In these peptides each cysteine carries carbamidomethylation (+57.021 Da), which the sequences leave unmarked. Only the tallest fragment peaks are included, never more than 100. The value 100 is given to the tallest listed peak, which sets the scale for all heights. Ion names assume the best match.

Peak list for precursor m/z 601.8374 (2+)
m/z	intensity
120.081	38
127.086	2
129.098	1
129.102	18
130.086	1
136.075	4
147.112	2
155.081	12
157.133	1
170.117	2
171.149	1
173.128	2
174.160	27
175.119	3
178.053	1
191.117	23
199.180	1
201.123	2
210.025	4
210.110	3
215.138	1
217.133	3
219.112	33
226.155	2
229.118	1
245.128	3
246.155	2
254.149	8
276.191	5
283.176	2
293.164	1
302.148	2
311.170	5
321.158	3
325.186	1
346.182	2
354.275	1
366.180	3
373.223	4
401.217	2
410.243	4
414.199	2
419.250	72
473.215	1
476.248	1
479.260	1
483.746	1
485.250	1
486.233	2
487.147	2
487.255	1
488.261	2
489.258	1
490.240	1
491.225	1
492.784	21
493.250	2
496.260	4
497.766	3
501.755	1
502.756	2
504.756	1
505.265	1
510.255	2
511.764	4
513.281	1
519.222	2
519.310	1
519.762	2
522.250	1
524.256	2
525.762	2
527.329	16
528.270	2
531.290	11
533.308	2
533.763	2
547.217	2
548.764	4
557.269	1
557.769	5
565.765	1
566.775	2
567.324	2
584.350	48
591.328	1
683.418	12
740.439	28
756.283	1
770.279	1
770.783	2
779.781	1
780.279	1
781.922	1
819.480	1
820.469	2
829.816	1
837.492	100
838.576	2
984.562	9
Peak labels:
| m/z | ion |
|---|---|
| 175.119 | y1 +R |
| 246.155 | y2 +A |
| 527.329 | y5 +PAL |
| 584.350 | y6 +G |
| 683.418 | y7 +V |
| 740.439 | y8 +G |
| 837.492 | y9 +P |
| 419.250 | y9^2 |
| 984.562 | y10 +F |
| 492.784 | y10^2 |
| 219.112 | b2 +AF |
| 366.180 | b3 +F |
| 567.324 | y6-17 |
| 820.469 | y9-17 |
| 191.117 | a2 |
| 127.086 | int(PG-28) |
| 155.081 | int(PG) |
| 217.133 | int(FP-28) |
| 245.128 | int(FP) |
| 254.149 | int(PGV) |
| 302.148 | int(FPG) |
| 311.170 | int(PGVG) |
| 325.186 | int(VGPA) |
| 401.217 | int(FPGV) |
| 479.260 | int(PGVGPA) |
| 120.081 | imm(F) |
Candidates, best first:
1. AFFPGVGPALAR, near certain
Chemical formula: C58H87N15O13; Calculated mass: 1201.6608 Da; Precursor mass error: -0.4 ppm; Bond coverage: 8 of 11; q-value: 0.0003; Organism: Candida albicans; Precursor neutral mass: 1201.660 Da

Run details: The biological material was derived from Candida albicans. Recorded for this sample: strain: SC5314; material: biofilm-derived extracellular vesicles; medium: RPMI 1640 with HEPES; time: 48 h biofilm growth. The digest was prepared with trypsin. Mass spectrometer used: Q Exactive HF.